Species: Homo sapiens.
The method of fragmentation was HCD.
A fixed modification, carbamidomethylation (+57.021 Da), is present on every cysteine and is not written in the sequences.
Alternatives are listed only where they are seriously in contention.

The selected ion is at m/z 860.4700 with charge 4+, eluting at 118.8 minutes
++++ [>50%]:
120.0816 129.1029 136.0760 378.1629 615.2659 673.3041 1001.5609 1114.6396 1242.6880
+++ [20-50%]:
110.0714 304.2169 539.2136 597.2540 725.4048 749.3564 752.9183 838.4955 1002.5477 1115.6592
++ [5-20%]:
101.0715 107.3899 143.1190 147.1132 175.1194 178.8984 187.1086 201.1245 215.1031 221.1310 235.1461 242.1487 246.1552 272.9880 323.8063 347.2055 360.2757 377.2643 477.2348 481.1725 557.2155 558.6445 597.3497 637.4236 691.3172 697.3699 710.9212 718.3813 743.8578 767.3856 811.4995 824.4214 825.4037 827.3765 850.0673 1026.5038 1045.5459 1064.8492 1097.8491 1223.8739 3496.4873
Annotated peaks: 136.0760 imm(Y); 1001.5609 y8; 1242.6880 y10; 1114.6396 y9; 838.4955 y7; 110.0714 imm(H); 725.4048 y6; 752.9183 y12++; 347.2055 y3; 477.2348 int DVYV; 597.3497 y5; 101.0715 imm(Q); 824.4214 b8-NH3; 175.1194 y1; 246.1552 y2
Putative IDs: {"ELVANNVTLPAGEQRKDVYVQLYLQHLTAR": "probable"}
Modified residues: none | Molecular formula: C153H248N44O46 | Explained intensity: 32% | Species: Homo sapiens | Precursor neutral mass: 3437.851 Da | Residues the ladder does not order: E1-V18, Y19-V20, H26-L27